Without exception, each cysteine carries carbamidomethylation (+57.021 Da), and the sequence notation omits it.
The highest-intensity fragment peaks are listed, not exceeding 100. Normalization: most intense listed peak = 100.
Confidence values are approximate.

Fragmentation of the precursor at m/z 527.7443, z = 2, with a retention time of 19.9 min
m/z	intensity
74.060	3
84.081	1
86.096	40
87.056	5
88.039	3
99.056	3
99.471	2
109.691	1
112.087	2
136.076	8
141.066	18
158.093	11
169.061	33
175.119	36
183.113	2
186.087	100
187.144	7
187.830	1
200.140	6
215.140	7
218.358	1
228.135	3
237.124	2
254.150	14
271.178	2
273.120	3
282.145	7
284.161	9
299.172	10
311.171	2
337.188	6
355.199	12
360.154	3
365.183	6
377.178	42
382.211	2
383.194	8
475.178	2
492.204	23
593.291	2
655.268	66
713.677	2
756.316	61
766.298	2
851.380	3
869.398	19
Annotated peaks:
m/z 74.060: Imm-T
m/z 86.096: Imm-L/I
m/z 87.056: Imm-N
m/z 88.039: Imm-D
m/z 112.087: Imm-R-NH3
m/z 136.076: Imm-Y
m/z 158.093: a2
m/z 169.061: b2-NH3
m/z 175.119: y1
m/z 186.087: b2
m/z 187.144: int(LT-CO)
m/z 200.140: int(NL-CO)
m/z 215.140: int(LT)
m/z 228.135: int(NL)
m/z 271.178: a3
m/z 273.120: y2-NH3
m/z 282.145: b3-NH3
m/z 299.172: b3
m/z 360.154: y3-NH3
m/z 377.178: y3
m/z 382.211: b4-H2O
m/z 383.194: b4-NH3
m/z 475.178: y4-NH3
m/z 492.204: y4
m/z 655.268: y5
m/z 756.316: y6
m/z 869.398: y7
First choice: ANLTYDSDR
Conf.: 0.99
Chemical formula: C43H67N13O18
Precursor error: +1.3 ppm
Matched intensity: 85%
Neutral mass: 1053.474 Da

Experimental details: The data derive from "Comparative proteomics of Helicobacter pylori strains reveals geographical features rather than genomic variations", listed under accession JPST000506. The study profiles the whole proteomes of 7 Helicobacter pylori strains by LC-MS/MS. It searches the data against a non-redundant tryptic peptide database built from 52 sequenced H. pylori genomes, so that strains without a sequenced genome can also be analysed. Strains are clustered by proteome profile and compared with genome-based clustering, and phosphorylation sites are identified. Proteins were subjected to digestion with trypsin.